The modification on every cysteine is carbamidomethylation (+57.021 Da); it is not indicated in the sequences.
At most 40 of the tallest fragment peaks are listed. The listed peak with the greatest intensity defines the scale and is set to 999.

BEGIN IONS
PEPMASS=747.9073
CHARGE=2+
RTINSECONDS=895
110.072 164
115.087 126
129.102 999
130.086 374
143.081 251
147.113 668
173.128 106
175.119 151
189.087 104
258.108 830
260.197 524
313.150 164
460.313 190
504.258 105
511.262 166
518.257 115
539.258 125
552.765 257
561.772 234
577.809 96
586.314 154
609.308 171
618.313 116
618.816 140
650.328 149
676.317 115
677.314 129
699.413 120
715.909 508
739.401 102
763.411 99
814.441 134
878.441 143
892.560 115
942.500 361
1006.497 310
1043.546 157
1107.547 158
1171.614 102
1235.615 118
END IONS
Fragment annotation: [(147.11, "y1"), (260.20, "y2"), (460.31, "y4"), (539.26, "b5"), (676.32, "b6"), (518.26, "b9^2+"), (561.77, "b10^2+"), (1235.62, "b11"), (618.31, "b11^2+"), (129.10, "y1-H2O"), (130.09, "y1-NH3"), (892.56, "y8-CH4SO"), (552.77, "b10-H2O^2+"), (609.31, "b11-H2O^2+"), (189.09, "a2"), (511.26, "a5"), (715.91, "precursor-CH4SO^2+"), (739.40, "precursor-NH3^2+"), (110.07, "immonium H"), (618.82, "b11^2+ M+1")]
Possible identities:
1) SEKGHHM[+15.9949]LVSIIK (0.99)
PTMs: oxidation on M7
Theoretical neutral mass: 1493.8024 Da
Precursor error: -1.6 ppm
Matched intensity: 58%
Backbone bonds with an ion: 6 of 12
Observed mass: 1493.800 Da
Order not fixed by the main ion series: S1-H5, M7-V9
Further peaks fit a co-eluting peptide: AADMTGADIEAM[+15.9949]KR, charge 2, m/z 748.35; its peaks: b2 143.08, y1 175.12, b3 258.11, y5 650.33, y6 763.41, y7 878.44, y9 1006.50, y10 1107.55

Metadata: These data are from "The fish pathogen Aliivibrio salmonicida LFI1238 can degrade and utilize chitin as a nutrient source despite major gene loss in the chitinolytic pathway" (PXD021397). Organism: Aliivibrio salmonicida LFI1238. Conditions of this sample: strain: LFI1238; medium: minimal medium with 1% beta-chitin as sole carbon source; time: mid-exponential phase. Protein cleavage by trypsin. Precursors were fragmented using HCD; instrument: Q Exactive.